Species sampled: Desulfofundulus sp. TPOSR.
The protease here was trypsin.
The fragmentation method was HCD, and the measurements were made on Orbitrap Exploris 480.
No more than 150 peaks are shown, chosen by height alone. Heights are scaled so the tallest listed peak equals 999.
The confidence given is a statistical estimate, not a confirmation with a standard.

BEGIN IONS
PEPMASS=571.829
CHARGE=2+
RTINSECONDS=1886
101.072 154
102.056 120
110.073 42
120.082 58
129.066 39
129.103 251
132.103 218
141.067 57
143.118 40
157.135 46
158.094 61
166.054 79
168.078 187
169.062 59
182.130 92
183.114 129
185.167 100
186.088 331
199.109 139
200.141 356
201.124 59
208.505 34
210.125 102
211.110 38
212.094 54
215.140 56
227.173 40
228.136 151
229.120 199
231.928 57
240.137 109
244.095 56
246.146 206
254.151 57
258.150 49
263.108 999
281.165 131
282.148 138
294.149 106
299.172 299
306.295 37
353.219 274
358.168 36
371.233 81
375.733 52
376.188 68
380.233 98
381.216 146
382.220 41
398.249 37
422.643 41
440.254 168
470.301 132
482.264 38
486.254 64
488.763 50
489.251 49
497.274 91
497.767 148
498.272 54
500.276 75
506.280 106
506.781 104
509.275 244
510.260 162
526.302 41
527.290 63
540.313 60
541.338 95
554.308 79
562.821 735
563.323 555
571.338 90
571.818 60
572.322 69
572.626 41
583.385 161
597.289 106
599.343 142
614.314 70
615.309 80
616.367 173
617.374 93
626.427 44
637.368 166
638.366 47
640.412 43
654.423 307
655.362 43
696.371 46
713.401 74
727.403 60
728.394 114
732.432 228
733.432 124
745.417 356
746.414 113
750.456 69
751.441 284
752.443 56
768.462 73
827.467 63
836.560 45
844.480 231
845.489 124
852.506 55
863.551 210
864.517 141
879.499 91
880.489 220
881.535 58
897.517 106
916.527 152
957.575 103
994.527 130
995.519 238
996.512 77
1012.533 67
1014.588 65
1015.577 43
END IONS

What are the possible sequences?
1. QGLVEKIENL (prob. 0.99)

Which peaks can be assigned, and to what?
a1 101.07
immonium E 102.06
y1 132.10
a2 158.09
b2-H2O 168.08
b2-NH3 169.06
b2 186.09
y2-H2O 228.14
y2-NH3 229.12
int. EN 244.10
y2 246.15
b3-H2O 281.17
b3-NH3 282.15
b3 299.17
int. EKI-H2O 353.22
y3-NH3 358.17
int. EKI 371.23
b7-H2O++ 375.73
b4-H2O 380.23
b4-NH3 381.22
b4-NH3 iso1 382.22
b4 398.25
b8-H2O++ 440.25
int. LVEK 470.30
b9-H2O++ 497.27
b9-NH3++ 497.77
b9-NH3++ iso1 498.27
int. EKIE 500.28
b9++ 506.28
b9++ iso1 506.78
b5-H2O 509.28
b5-NH3 510.26
b5 527.29
precursor-H2O++ 562.82
precursor-H2O++ iso1 563.32
y5-NH3 599.34
y5 616.37
y5 iso1 617.37
b6-H2O 637.37
b6-H2O iso1 638.37
y6-H2O 727.40
y6-NH3 728.39
y6 745.42
y6 iso1 746.41
b7-H2O 750.46
b7-NH3 751.44
b7-NH3 iso1 752.44
b7 768.46
y7-NH3 827.47
y7 844.48
y7 iso1 845.49
b8-H2O 879.50
b8-NH3 880.49
b8 897.52
y8 957.58
b9-NH3 994.53
y9 1014.59